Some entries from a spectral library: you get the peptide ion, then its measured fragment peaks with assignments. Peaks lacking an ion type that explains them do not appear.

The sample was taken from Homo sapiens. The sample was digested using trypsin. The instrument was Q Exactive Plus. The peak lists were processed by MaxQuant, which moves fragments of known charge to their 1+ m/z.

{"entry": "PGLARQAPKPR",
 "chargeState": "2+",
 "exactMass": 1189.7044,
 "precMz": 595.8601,
 "mz": [84.045, 84.081, 86.097, 101.071, 112.087, 127.087, 155.081, 157.108, 158.092, 175.118, 255.144, 268.164, 272.171, 478.275, 480.293, 495.301, 497.317, 568.350, 623.357, 666.398, 679.390, 694.401, 696.410, 906.523, 919.542, 1076.617, 1190.707],
 "y": [10, 16, 18, 6, 12, 9, 40, 4, 8, 25, 26, 14, 12, 4, 3, 15, 15, 6, 3, 8, 3, 8, 10, 11, 18, 12, 100],
 "annotation": ["imm(Q-NH3)", "imm(K-NH3)", "imm(L/I)", "imm(Q)", "imm(R-NH3)", "a2", "b2", "y1-H2O", "y1-NH3", "y1", "y2-NH3", "b3", "y2", "b5-NH3", "y4-NH3", "b5", "y4", "y5", "b6", "a7", "y6-NH3", "b7", "y6", "y8-NH3", "b9", "y10-NH3", "parent"]}
Probability: 99%

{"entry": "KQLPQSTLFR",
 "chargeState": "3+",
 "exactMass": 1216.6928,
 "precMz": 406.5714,
 "mz": [86.097, 101.071, 120.081, 158.093, 175.119, 240.134, 322.187, 353.215, 370.245, 435.273, 536.318, 623.352],
 "y": [100, 17, 94, 16, 75, 9, 21, 10, 33, 19, 11, 27],
 "annotation": ["imm(L/I)", "imm(Q)", "b2-H2O^2", "y1-NH3", "y1", "b2-NH3", "y2", "b3-NH3", "b3", "y3", "y4", "y5"]}
Probability: 99%

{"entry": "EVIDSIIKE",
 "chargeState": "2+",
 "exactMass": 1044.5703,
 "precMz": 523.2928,
 "mz": [84.045, 84.081, 86.097, 102.055, 148.060, 201.124, 211.108, 229.118, 259.128, 276.156, 298.141, 316.151, 324.192, 389.238, 429.235, 526.251, 589.355, 704.383, 817.467],
 "y": [6, 11, 100, 6, 3, 36, 4, 27, 2, 24, 17, 13, 2, 8, 6, 2, 4, 6, 3],
 "annotation": ["imm(E-H2O)", "imm(K-NH3)", "imm(L/I)", "a1", "y1", "a2", "b2-H2O", "b2", "y2-NH3", "y2", "int. IDS-H2O", "int. IDS", "b3-H2O", "y3", "int. IDSI", "b5-H2O", "y5", "y6", "y7"]}
Probability: 99%